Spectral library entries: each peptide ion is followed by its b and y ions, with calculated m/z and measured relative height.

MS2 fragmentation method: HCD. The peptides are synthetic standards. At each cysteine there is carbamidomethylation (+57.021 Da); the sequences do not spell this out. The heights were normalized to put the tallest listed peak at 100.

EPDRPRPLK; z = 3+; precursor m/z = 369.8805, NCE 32
147.113	44	y1
260.197	4	y2
305.705	32	y5^2
357.250	19	y3
376.196	5	b6^2
383.756	64	y6^2
424.722	24	b7^2
441.269	15	y7^2
481.264	100	b8^2
489.796	51	y8^2
513.351	5	y4
610.404	30	y5

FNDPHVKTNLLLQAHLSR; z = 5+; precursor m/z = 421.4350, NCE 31
175.119	30	y1
256.651	25	y4^2
262.119	30	b2
262.151	33	y2
292.169	15	y5^2
313.191	2	y8^3
356.198	18	y6^2
375.235	63	y3
377.146	41	b3
412.741	62	y7^2
465.281	9	y12^3
469.283	33	y8^2
498.303	10	y13^3
512.294	64	y4
525.825	11	y9^2
543.990	17	y14^3
576.341	7	y15^3
582.846	6	y10^2
583.331	100	y5
633.370	11	y11^2
697.417	11	y12^2
711.390	72	y6
746.952	2	y13^2
824.474	45	y7
937.558	13	y8
1050.642	2	y9

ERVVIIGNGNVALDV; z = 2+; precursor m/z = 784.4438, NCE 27
118.086	7	y1
233.113	45	y2
346.197	24	y3
417.234	16	y4
469.775	9	b9^2
484.288	26	b4
526.796	31	b10^2
576.330	100	b11^2
597.372	53	b5
611.849	56	b12^2
630.346	74	y6
668.391	11	b13^2
710.456	74	b6
725.904	24	b14^2
767.477	9	b7
858.432	8	y9
881.520	17	b8
971.516	11	y10
1052.585	34	b10
1151.653	51	b11
1222.690	64	b12
1335.774	17	b13

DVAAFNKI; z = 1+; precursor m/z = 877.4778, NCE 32
215.103	32	b2
260.197	29	y2
286.140	100	b3
357.177	82	b4
374.240	30	y3
504.245	13	b5
521.308	20	y4
592.345	14	y5
618.288	4	b6
663.382	10	y6
746.383	2	b7
762.451	3	y7

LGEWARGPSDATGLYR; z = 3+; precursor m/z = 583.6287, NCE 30
171.113	14	b2
175.119	6	y1
300.155	6	b3
305.171	2	y5^2
338.182	5	y2
486.235	1	b4
508.288	13	y4
535.257	2	b10^2
570.775	1	b11^2
596.807	7	y11^2
609.336	14	y5
632.326	26	y12^2
680.373	8	y6
725.365	57	y13^2
789.887	32	y14^2
795.400	4	y7
818.397	100	y15^2
867.447	5	b8
882.432	3	y8
1036.506	3	y10
1069.506	1	b10

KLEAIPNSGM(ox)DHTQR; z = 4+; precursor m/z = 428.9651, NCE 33
175.119	48	y1
242.186	13	b2
271.146	12	y4^2
303.178	18	y2
328.659	7	y5^2
371.229	13	b3
386.837	35	y10^3
402.177	4	y6^2
404.225	39	y3
430.688	24	y7^2
442.266	100	b4
474.204	47	y8^2
529.271	2	b10^2
531.225	35	y9^2
541.284	34	y4
555.350	51	b5
655.314	7	b12^2
656.311	17	y5
803.346	2	y6
860.368	5	y7
947.400	5	y8
1061.443	2	y9

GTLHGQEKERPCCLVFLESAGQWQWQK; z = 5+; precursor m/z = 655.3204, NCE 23
147.113	36	y1
159.076	7	b2
275.171	12	y2
388.198	13	y5^2
461.251	31	y3
480.738	10	y7^2
516.257	9	y8^2
556.264	18	b14^3
559.773	8	y9^2
589.287	72	b15^3
594.299	13	b6
617.320	9	b11^2
638.310	100	b16^3
676.005	54	b17^3
719.019	39	b18^3
748.030	29	b19^3
754.370	11	y12^2
775.389	61	y5
833.402	18	b22^3
833.893	11	b14^2
860.446	17	y14^2
883.427	52	b15^2
903.447	15	y6
956.961	37	b16^2
960.469	32	y7
1013.503	17	b17^2
1078.025	12	b18^2

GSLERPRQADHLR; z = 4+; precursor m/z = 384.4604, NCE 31
145.061	11	b2
175.119	43	y1
213.135	16	y3^2
288.203	53	y2
331.518	6	y8^3
383.551	18	y9^3
425.262	23	y3
426.566	31	y10^3
464.260	100	y11^3
493.271	61	y12^3
496.773	12	y8^2
498.273	11	b9^2
555.786	77	b10^2

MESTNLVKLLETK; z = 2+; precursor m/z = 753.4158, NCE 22
147.113	8	y1
248.160	54	y2
261.090	20	b2
377.203	10	y3
490.287	17	y4
579.858	6	y10^2
603.371	9	y5
623.374	100	y11^2
676.297	10	b6
731.466	22	y6
775.365	17	b7
830.535	30	y7
943.619	9	y8
1016.544	18	b9
1057.662	8	y9
1129.629	10	b10
1245.741	20	y11
1258.671	47	b11

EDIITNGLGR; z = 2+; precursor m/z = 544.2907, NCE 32
175.119	4	y1
232.140	5	y2
245.077	37	b2
309.172	1	y6^2
345.224	2	y3
358.161	19	b3
365.714	1	y7^2
402.246	13	y4
422.256	1	y8^2
471.245	1	b4
516.289	27	y5
572.293	1	b5
617.337	100	y6
730.421	52	y7
843.505	11	y8
958.532	2	y9

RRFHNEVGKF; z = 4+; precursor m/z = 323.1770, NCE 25
157.108	2	b2^2
166.086	14	y1
199.784	5	b4^3
225.639	1	y4^2
230.643	3	b3^2
237.798	18	b5^3
280.812	27	b6^3
294.181	10	y2
299.172	64	b4^2
313.210	1	b2
351.203	55	y3
356.194	65	b5^2
375.541	4	b9^3
420.715	100	b6^2
450.271	15	y4
460.278	7	b3
470.249	7	b7^2
498.760	25	b8^2
579.314	2	y5

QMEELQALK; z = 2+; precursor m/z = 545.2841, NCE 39
147.113	100	y1
260.197	47	y2
331.234	62	y3
459.293	22	y4
572.377	26	y5
701.419	23	y6
830.462	24	y7

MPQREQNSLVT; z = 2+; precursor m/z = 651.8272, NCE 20
120.066	1	y1
219.134	14	y2
229.101	1	b2
332.218	2	y3
357.159	1	b3
419.250	1	y4
442.706	1	b7^2
486.222	8	b8^2
513.260	2	b4
533.293	1	y5
537.781	1	y9^2
542.764	55	b9^2
586.307	10	y10^2
592.298	100	b10^2
642.303	3	b5
661.352	1	y6
770.361	3	b6
790.394	1	y7
884.404	2	b7
946.495	1	y8
971.436	4	b8
1074.554	1	y9
1084.520	17	b9
1171.607	1	y10
1183.589	1	b10